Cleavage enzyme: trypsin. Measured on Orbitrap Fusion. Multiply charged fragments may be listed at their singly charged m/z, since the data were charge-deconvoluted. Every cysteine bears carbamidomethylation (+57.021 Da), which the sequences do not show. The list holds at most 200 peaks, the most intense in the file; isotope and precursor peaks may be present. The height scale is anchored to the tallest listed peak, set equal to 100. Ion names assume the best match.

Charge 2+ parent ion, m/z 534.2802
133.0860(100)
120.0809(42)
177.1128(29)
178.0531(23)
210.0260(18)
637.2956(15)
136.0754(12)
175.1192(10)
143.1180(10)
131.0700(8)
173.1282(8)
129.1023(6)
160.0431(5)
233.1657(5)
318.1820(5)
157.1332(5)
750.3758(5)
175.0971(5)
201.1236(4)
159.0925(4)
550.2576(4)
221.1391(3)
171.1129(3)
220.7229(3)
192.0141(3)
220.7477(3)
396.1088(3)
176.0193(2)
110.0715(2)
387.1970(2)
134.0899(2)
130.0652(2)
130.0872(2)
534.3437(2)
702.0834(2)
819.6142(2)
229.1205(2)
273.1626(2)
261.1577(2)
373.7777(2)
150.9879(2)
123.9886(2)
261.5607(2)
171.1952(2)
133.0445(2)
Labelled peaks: 175.1192 = y1, 387.1970 = y3, 550.2576 = y4, 637.2956 = y5, 750.3758 = y6, 171.1129 = b2, 318.1820 = b3, 143.1180 = a2, 120.0809 = immonium F, 136.0754 = immonium Y
Possible sequences: {"GLFISYPDR": 0.99}
Modified residues: none
Calculated monoisotopic mass: 1066.5447 Da
Intensity explained: 29%
Cleavages seen: 6 of 8
Measured neutral mass: 1066.546 Da
Stretches of unproven order: G1-L2, P7-D8